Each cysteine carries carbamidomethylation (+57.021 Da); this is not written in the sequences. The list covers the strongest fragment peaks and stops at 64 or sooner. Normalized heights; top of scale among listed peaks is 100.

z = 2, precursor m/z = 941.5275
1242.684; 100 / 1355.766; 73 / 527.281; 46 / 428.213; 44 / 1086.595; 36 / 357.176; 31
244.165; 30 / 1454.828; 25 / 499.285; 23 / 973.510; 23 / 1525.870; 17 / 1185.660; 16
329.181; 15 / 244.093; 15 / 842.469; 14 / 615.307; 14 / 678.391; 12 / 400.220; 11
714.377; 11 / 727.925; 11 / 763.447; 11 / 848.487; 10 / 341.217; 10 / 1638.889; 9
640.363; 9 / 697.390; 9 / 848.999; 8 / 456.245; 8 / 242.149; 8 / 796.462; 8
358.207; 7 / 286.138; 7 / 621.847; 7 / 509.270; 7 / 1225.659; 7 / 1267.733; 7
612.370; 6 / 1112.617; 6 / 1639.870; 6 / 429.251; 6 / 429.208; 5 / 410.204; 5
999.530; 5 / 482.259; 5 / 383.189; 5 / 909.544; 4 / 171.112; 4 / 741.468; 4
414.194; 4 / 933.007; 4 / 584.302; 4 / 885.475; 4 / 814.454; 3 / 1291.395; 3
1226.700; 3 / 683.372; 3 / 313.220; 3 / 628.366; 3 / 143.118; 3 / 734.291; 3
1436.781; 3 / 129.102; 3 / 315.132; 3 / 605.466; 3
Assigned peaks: {"1242.684": "y12", "1355.766": "y13", "527.281": "b6", "428.213": "b5", "1086.595": "y10", "357.176": "b4", "244.165": "y2", "1454.828": "y14", "499.285": "a6", "973.510": "y9", "1525.870": "y15", "1185.660": "y11", "329.181": "a4", "244.093": "b3", "842.469": "y8", "615.307": "y6", "678.391": "y13^2", "400.220": "a5", "714.377": "y7", "727.925": "y14^2", "763.447": "y15^2", "848.487": "y17^2", "341.217": "internal GLAV", "1638.889": "b17", "640.363": "b7", "697.390": "b8", "242.149": "internal GLA", "796.462": "b9", "358.207": "y3", "286.138": "internal DGL", "621.847": "y12^2", "509.270": "b6-18", "1225.659": "y12-17", "1267.733": "b13", "612.370": "a7", "429.251": "y4", "410.204": "b5-18", "909.544": "b10", "171.112": "internal GL", "933.007": "p-17^2", "143.118": "internal GL-28", "1436.781": "b15-17", "129.102": "y1-18"}
Proposed peptide: ADGLAVIGVLMKVGEANPK
Confidence: 0.99
Runners-up: none
Modifications: none | Elemental formula: C83H144N22O25S | Calculated monoisotopic mass: 1881.0394 Da | Precursor mass error: +0.6 ppm | Backbone bonds with an ion: 15 of 18 | From protein: Carbonic anhydrase 1 (CA1, P00915) | Position in protein: 139-157 | Protein's organism: Homo sapiens

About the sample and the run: This sample is of Homo sapiens origin. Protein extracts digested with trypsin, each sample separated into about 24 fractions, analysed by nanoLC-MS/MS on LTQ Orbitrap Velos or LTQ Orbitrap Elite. Cleavage enzyme: trypsin. Spectra were acquired by HCD fragmentation.